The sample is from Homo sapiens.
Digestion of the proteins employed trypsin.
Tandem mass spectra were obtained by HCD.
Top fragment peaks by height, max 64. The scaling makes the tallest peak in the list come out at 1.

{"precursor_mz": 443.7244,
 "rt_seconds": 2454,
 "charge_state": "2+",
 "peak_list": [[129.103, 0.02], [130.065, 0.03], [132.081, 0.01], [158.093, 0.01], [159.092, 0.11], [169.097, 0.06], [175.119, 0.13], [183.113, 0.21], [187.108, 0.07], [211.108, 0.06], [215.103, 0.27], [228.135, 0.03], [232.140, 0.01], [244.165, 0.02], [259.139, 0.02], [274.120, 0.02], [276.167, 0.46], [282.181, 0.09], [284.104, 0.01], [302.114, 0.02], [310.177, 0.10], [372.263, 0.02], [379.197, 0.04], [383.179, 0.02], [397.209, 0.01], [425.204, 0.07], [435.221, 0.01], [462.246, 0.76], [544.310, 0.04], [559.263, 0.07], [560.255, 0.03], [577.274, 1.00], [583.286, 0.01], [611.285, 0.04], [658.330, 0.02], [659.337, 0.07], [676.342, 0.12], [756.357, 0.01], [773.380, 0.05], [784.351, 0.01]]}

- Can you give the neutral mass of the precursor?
  Result 885.434 Da; calc: (m/z − 1.00728) × 2.

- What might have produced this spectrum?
  [Gln->pyro-Glu]-QVVDWTR
Estimated probability: 99%

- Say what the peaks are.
  158.09 = y1-17, 159.09 = immonium W, 175.12 = y1, 183.11 = a2, 187.11 = int. VD-28, 211.11 = b2, 215.10 = int. VD, 259.14 = y2-17, 274.12 = int. DW-28, 276.17 = y2, 282.18 = a3, 302.11 = int. DW, 310.18 = b3, 397.21 = a4, 425.20 = b4, 462.25 = y3, 559.26 = y4-18, 577.27 = y4, 583.29 = a5, 611.29 = b5, 658.33 = y5-18, 676.34 = y5